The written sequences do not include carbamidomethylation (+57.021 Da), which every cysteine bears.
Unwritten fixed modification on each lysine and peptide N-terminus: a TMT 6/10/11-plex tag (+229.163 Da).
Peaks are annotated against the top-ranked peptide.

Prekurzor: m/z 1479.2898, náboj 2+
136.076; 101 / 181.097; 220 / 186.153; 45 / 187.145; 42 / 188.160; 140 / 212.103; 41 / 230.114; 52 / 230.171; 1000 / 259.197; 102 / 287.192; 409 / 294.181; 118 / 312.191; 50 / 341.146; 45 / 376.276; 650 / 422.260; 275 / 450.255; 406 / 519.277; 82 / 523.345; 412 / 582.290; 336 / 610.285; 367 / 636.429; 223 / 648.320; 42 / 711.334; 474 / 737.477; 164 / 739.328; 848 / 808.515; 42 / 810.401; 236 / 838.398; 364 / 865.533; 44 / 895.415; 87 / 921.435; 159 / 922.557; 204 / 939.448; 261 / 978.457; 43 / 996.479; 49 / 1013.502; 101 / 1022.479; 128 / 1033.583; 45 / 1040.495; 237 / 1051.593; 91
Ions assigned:
Imm-Y	136.076
int(QT-H2O)	212.103
int(QT)	230.114
tag ion	230.171
a1	259.197
b1	287.192
int(PTL-H2O)	294.181
int(PTL)	312.191
y1	376.276
a2	422.260
b2	450.255
y2	523.345
a3	582.290
b3	610.285
y3	636.429
a4	711.334
y4	737.477
b4	739.328
y5	808.515
a5	810.401
b5	838.398
y6	865.533
b6-H2O	921.435
y7	922.557
b6	939.448
b7-H2O	1022.479
y8-H2O	1033.583
b7	1040.495
y8	1051.593
Candidate: GYCEVTTPTLVQTQVEGGATLFK, probability 0.99
Bonds covered: 15 of 22 | Protein match: Asparagine--tRNA ligase, cytoplasmic (Nars1, Q8BP47) | Protein positions: 275-297 | Measured neutral mass: 2956.565 Da

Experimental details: Sampled organism(s): Mus musculus. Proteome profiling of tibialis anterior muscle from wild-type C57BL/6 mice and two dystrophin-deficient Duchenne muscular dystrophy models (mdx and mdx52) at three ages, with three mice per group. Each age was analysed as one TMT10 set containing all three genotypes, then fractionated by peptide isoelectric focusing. Recorded for this sample: strain: C57BL/6 background; material: tibialis anterior muscle; health: mixed: healthy and Duchenne muscular dystrophy models; time: 16 weeks of age; multiplexed genotypes: wild type, mdx, mdx52 (3 mice each); fraction: IEF fraction 48. Proteins were proteolysed with trypsin. Acquired on Q Exactive with HCD.